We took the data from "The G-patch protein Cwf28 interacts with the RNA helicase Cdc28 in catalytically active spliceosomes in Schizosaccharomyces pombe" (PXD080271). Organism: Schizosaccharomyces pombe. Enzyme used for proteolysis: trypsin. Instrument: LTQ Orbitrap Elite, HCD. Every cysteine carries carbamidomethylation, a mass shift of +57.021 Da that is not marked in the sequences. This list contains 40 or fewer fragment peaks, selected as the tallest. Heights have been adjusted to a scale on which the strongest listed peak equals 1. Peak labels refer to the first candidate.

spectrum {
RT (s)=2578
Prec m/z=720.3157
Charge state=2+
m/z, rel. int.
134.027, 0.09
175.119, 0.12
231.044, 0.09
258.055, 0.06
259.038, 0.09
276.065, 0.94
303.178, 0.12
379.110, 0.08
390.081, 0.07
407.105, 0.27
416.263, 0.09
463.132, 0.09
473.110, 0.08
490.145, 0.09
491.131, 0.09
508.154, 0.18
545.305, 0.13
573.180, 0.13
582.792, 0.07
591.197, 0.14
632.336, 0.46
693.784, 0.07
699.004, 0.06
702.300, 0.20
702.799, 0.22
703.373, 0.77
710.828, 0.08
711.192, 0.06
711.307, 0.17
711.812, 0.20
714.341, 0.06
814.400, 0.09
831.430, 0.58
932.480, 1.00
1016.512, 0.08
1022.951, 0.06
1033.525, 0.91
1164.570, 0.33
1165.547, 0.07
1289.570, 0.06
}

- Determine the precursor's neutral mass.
  1438.617 Da [(m/z − 1.00728) × 2].

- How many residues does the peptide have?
  Peptide length = 12 residues.

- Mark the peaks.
  175.119: y1 +R
303.178: y2 +Q
416.263: y3 +L
545.305: y4 +E
632.336: y5 +S
703.373: y6 +A
831.430: y7 +Q
932.480: y8 +T
1033.525: y9 +T
1164.570: y10 +M
582.792: y10++
276.065: b2 +CN[+0.9840]
407.105: b3 +M
508.154: b4 +T
814.400: y7-NH3
258.055: b2-H2O
259.038: b2-NH3
390.081: b3-NH3
490.145: b4-H2O
491.131: b4-NH3
591.197: b5-H2O
379.110: a3
711.307: precursor-H2O++
711.812: precursor-H2O++ isotope

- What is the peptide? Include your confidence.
  CN[+0.9840]MTTQASELQR
Posterior probability: 0.99

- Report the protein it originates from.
  Elongator complex protein 1 (elp1, O59704), residues 1192 to 1203.